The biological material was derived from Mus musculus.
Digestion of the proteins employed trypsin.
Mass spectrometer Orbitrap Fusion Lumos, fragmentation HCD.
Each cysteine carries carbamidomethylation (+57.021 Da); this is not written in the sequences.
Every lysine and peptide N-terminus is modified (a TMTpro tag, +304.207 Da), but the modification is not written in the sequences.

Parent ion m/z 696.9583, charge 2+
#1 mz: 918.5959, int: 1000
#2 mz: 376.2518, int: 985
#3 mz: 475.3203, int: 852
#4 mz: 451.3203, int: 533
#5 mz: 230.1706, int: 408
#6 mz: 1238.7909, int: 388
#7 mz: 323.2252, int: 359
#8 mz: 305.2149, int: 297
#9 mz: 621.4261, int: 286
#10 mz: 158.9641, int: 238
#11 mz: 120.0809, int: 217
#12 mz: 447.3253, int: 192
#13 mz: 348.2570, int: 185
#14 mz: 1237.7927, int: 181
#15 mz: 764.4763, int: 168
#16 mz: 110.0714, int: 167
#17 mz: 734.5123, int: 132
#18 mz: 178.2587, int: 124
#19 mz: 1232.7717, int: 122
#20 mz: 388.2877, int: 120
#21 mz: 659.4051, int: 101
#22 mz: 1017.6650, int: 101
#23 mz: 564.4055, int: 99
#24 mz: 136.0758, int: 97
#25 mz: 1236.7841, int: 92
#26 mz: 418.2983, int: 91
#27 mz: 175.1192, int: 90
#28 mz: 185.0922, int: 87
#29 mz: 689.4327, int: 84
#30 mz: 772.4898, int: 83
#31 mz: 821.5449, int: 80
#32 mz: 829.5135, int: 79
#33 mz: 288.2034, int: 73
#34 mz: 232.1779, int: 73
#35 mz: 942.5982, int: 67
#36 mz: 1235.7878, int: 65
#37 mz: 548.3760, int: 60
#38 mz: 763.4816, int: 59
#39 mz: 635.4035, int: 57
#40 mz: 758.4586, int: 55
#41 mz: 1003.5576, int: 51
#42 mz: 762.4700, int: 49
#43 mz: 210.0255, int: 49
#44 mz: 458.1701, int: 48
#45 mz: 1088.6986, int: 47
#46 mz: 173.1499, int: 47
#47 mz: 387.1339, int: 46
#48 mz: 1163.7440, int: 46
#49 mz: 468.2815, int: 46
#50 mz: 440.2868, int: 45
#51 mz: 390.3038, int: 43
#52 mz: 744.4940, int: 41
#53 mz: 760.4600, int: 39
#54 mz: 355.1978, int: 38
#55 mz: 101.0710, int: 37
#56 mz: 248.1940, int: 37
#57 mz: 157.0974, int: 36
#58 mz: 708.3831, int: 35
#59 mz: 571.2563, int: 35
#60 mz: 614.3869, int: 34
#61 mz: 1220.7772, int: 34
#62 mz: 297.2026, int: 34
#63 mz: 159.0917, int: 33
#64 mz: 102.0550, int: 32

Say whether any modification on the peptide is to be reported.
No reportable modification.

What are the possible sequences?
GIPSLGIK
Conf.: 99%
Could also be: n/a

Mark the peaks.
305.2149 tag ion | 355.1978 internal PSLG | 447.3253 a_2 | 451.3203 y_1 | 468.2815 internal PSLGI | 475.3203 b_2 | 564.4055 y_2 | 621.4261 y_3 | 659.4051 b_4 | 734.5123 y_4 | 744.4940 a_5 | 772.4898 b_5 | 821.5449 y_5 | 829.5135 b_6 | 918.5959 y_6 | 942.5982 b_7

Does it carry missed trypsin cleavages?
The peptide contains none.

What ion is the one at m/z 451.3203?
m/z: 451.3203 | Ion: y_1 | Description: the last residue (K), charge 1+

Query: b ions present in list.
b2, b4, b5, b6 and b7.